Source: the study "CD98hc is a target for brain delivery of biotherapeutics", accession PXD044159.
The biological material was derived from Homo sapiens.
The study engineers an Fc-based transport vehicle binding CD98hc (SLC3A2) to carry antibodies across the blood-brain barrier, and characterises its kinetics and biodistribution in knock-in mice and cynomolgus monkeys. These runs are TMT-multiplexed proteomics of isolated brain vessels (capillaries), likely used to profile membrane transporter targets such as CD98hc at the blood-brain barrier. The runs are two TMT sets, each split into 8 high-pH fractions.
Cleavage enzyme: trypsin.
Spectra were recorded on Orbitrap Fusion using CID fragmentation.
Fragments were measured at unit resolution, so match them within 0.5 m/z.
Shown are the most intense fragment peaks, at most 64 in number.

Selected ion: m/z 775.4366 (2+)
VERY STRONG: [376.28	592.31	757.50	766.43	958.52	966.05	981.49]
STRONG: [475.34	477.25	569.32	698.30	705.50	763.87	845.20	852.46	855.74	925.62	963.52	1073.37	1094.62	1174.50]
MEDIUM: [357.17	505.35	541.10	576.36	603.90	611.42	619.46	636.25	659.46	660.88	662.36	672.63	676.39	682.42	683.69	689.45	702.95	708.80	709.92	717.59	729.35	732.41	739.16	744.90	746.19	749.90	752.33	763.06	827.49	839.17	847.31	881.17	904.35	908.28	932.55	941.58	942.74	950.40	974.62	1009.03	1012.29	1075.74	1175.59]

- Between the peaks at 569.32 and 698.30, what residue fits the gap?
  A difference of 128.98 is observed; it matches glutamate (E), residue mass 129.04.

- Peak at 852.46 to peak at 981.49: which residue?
  Difference 129.03, in line with glutamate (E) (residue mass 129.04).

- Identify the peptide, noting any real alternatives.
  VLDQIEFLDTK[TMT6plex] (99%)

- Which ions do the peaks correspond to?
  376.28 = y1, 477.25 = y2, 592.31 = y3, 705.50 = y4, 852.46 = y5, 981.49 = y6, 1094.62 = y7, 569.32 = b5, 698.30 = b6, 958.52 = b8, 1073.37 = b9, 1174.50 = b10, 827.49 = b7-H2O, 766.43 = p-H2O^2, 1175.59 = b10 iso1

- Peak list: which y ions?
  y1, y2, y3, y4, y5, y6 and y7.